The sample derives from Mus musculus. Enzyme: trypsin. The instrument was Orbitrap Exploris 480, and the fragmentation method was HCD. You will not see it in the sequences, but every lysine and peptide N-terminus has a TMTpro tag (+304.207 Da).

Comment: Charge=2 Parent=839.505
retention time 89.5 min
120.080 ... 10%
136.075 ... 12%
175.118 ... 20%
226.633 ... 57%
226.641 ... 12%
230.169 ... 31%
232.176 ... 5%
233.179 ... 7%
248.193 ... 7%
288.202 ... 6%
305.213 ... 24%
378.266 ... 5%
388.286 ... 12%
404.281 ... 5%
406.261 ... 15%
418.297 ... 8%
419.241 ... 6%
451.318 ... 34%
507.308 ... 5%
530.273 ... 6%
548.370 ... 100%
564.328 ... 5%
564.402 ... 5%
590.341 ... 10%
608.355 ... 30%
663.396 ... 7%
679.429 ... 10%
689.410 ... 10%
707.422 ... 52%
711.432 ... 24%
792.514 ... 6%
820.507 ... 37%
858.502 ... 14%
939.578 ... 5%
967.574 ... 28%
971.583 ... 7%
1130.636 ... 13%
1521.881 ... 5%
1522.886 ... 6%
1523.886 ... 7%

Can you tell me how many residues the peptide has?
It has 9 residues.

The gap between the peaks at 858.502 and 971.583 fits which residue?
A difference of 113.081 is observed; it matches leucine or isoleucine (L/I), residue mass 113.084.

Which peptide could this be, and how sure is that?
TTTVIFYPK (99%)

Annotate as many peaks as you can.
548.37 y2+, 707.42 b4+, 820.51 b5+, 451.32 y1+, 608.36 b3+, 967.57 b6+, 711.43 y3+, 305.21 tag ion, 406.26 b1+, 858.50 y4+, 1130.64 b7+, 136.08 imm. Y, 590.34 b3-H2O+, 120.08 imm. F, 679.43 a4+, 689.41 b4-H2O+, 971.58 y5+, 792.51 a5+, 378.27 a1+, 939.58 a6+, 507.31 b2+

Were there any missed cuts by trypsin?
None present.

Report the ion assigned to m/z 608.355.
The signal at m/z 608.355 corresponds to b3+, namely the first 3 residues (TTT), charge 1+.